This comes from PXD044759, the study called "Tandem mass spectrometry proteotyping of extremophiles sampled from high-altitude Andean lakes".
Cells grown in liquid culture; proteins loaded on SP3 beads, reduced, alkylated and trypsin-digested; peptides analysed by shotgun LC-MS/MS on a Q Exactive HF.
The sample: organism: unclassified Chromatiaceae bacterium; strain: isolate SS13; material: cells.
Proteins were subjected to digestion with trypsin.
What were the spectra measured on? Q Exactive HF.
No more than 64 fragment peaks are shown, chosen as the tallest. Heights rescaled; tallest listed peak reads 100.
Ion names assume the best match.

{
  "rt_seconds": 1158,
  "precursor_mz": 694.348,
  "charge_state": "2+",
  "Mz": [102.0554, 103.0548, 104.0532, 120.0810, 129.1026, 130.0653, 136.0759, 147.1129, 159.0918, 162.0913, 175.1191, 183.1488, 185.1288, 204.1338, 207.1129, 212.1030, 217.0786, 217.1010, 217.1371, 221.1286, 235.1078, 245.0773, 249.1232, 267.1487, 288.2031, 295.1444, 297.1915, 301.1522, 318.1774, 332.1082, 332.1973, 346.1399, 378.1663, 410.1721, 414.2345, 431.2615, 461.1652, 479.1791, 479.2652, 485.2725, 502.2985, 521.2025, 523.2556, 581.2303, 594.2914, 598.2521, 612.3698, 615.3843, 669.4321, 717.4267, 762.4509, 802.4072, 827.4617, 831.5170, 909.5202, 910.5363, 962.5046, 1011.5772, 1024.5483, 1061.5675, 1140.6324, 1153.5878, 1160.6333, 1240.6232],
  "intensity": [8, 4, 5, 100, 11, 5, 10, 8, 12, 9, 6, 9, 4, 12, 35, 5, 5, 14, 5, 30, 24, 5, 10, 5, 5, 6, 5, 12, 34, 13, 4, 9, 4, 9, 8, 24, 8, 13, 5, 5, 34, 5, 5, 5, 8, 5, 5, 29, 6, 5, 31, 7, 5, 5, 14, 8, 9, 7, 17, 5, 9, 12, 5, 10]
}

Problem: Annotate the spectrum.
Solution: 147.1129: y1+ +K | 204.1338: y2+ +G | 318.1774: y3+ +N | 431.2615: y4+ +I | 502.2985: y5+ +A | 615.3843: y6+ +L | 762.4509: y7+ +F | 909.5202: y8+ +F | 1024.5483: y9+ +D | 1153.5878: y10+ +E | 1240.6232: y11+ +S | 235.1078: b2+ +FS | 479.1791: b4+ +ED | 129.1026: y1-H2O+ | 301.1522: y3-NH3+ | 414.2345: y4-NH3+ | 485.2725: y5-NH3+ | 346.1399: b3-H2O+ | 461.1652: b4-H2O+ | 207.1129: a2+ | 185.1288: int. LA | 245.0773: int. ED | 267.1487: int. FF-CO | 295.1444: int. FF | 332.1082: int. SED | 332.1973: int. FLA | 410.1721: int. DFF | 479.2652: int. FFLA | 523.2556: int. DFFL | 102.0554: imm(E) | 120.0810: imm(F)

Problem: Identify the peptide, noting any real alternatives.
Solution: {"FSEDFFLAINGK": 0.99}

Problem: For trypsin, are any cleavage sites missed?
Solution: No site was missed.

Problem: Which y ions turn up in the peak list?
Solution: y1, y2, y3, y4, y5, y6, y7, y8, y9, y10 and y11.

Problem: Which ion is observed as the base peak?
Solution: The peak at m/z 120.0810 is the ion imm(F), which here means the immonium ion of phenylalanine.

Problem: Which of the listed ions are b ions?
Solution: b2 and b4.